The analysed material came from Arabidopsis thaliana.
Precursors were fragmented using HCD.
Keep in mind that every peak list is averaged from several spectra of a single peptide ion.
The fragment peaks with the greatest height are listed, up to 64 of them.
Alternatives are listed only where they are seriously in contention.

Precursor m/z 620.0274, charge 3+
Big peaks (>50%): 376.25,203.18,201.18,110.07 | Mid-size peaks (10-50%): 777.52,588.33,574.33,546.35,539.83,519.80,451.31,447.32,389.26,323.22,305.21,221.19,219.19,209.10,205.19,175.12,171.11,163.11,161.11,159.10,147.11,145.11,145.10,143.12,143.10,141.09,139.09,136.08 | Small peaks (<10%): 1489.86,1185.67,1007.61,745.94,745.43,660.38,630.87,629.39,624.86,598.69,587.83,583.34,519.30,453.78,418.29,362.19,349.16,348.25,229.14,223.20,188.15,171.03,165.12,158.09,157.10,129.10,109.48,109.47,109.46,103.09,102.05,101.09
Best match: [iTRAQ8plex]-AVAM[Oxidation]SATEGLK[iTRAQ8plex]R
Probability correct: 0.99
Mods: an iTRAQ 8-plex tag on the N-terminus, oxidation on M4 and an iTRAQ 8-plex tag on K11
Chemical formula: C65[13C]14H140N22[15N]2O24S
Monoisotopic mass: 1857.0603 Da
Share of listed intensity explained: 22%
From protein: ATP synthase subunit beta, chloroplastic (atpB, P19366)
Species: Arabidopsis thaliana
Stretches of unproven order: V2-A3, G9-K11
Peak annotations: 102.05 Imm-E | 158.09 y1-NH3 | 175.12 y1 | 305.21 whole tag | 348.25 a1 | 376.25 b1 | 389.26 y4^2 | 447.32 a2 | 453.78 y5^2 | 539.83 y7^2 | 546.35 b3 | 574.33 y8-H2O^2 | 583.34 y8^2 | 598.69 parent-CH4SO^3 | 629.39 b4-CH4SO | 777.52 y4 | 1007.61 y6